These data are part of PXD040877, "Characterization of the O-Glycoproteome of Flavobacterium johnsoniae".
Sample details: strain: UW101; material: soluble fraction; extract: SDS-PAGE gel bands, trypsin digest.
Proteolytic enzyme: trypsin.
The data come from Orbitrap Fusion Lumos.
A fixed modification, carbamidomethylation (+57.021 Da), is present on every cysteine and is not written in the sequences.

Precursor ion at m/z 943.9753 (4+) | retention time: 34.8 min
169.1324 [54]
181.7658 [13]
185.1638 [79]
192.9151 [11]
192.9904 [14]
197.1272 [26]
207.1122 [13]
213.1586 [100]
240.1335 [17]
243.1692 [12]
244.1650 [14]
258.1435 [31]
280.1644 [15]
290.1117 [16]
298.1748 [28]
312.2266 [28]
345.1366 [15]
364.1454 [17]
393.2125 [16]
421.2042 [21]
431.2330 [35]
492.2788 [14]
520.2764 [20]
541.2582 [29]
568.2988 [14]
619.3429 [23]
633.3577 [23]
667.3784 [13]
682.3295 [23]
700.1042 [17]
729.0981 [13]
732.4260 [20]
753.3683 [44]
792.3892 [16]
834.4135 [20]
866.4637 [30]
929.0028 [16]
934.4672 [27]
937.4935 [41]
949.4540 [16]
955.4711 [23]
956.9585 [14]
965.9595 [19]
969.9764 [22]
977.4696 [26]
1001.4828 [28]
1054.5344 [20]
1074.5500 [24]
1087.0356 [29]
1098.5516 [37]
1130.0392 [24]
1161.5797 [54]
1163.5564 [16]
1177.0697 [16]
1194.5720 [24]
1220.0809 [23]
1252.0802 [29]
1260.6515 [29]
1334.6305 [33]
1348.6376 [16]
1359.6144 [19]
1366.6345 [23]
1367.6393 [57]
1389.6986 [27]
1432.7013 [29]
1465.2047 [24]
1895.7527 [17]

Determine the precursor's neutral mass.
A neutral mass of 3771.872 Da follows from (m/z − 1.00728) × 4.

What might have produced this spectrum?
IVVYSGILPVTQDESGLATVM(ox)GHEVSHALANHGAQR (high, 99%)

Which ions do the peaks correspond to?
b2 (213.16) | a2 (185.16) | y11 (1161.58) | int(PV-CO) (169.13) | y7 (753.37) | y9 (937.49) | y4 (431.23) | y26-CH4SO 2+ (1334.63) | int(SGI) (258.14) | y8 (866.46) | y12 (1260.65) | y24 2+ (1252.08) | int(PVTQD) (541.26) | int(PVT) (298.17) | y19 2+ (1001.48) | b3 (312.23) | y13 (1389.70) | int(PV) (197.13) | y22 2+ (1130.04) | y10 (1074.55) | y23 2+ (1194.57) | y24-CH4SO 2+ (1220.08) | y26 2+ (1366.63) | y6 (682.33) | b6 (619.34) | int(YSGI) (421.20) | b7 (732.43) | y18 2+ (965.96) | int(SGI-H2O) (240.13) | y15 2+ (792.39) | int(PVT-H2O) (280.16) | int(TQD) (345.14) | y5 (568.30) | y18-H2O 2+ (956.96)

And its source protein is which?
Hypothetical lipoprotein, peptidase family M48, Ste24p (Fjoh_2747, A5FGA1), residues 112 to 147.

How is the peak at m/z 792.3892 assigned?
The peak at m/z 792.3892 is the ion y15 2+, which here means the last 15 residues (GHEVSHALANHGAQR), charge 2+.

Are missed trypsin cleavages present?
No, none.